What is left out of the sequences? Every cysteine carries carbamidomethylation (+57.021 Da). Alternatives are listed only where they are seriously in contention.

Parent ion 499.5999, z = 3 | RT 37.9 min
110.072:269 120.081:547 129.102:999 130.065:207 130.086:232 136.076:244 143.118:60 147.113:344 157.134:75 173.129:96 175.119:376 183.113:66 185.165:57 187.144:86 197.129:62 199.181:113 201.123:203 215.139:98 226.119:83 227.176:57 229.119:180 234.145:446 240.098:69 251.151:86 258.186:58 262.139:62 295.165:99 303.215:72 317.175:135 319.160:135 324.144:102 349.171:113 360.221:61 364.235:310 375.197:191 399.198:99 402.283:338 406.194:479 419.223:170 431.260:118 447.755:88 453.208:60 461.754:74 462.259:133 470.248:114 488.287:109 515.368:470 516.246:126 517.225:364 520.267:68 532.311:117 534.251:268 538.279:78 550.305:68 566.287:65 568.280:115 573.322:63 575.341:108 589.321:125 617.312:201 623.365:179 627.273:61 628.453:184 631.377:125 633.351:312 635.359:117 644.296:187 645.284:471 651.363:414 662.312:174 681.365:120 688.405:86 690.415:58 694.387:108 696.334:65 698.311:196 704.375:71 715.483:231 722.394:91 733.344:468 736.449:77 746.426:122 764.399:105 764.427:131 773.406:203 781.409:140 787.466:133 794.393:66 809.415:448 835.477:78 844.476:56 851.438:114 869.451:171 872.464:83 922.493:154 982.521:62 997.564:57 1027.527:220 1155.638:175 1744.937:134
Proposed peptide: LLHWTIAQQSGDK 99%
Formula: C67H105N19O20
Precursor error: -0.3 ppm
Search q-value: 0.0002
Organism: Candida albicans
Observed mass: 1495.778 Da
Ion assignments: y1-H2O (129.102) | y4 (406.194) | y6-NH3 (645.284) | y7 (733.344) | b5 (651.363) | y5-NH3 (517.225) | y1 (147.113) | b5-H2O (633.351) | b3 (364.235) | immonium H (110.072) | y5 (534.251) | y1-NH3 (130.086) | y6-H2O (644.296) | a5 (623.365) | y6 (662.312) | y3 (319.160) | b5-H2O++ (317.175) | y5-H2O (516.246) | b6-H2O (746.426) | a2 (199.181) | b7 (835.477) | internal LHWT (538.279) | y2 (262.139) | b2 (227.176)

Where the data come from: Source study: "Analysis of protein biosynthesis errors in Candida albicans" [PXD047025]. The specimen is from Candida albicans. The study develops mass spectrometry and bioinformatics pipelines to detect low-level amino acid misincorporation across the Candida albicans proteome. It compares a wild-type strain with an engineered strain that misincorporates leucine at high levels at CUG codons. Each lysate was split into 8 gel fractions, and the fractions were reinjected using exclusion lists. Sample conditions: strain: T0; genotype: wild type; material: cells; medium: YPD; time: exponential phase (OD 1.0-1.5). Cleavage enzyme: trypsin. The spectra were recorded on Q Exactive.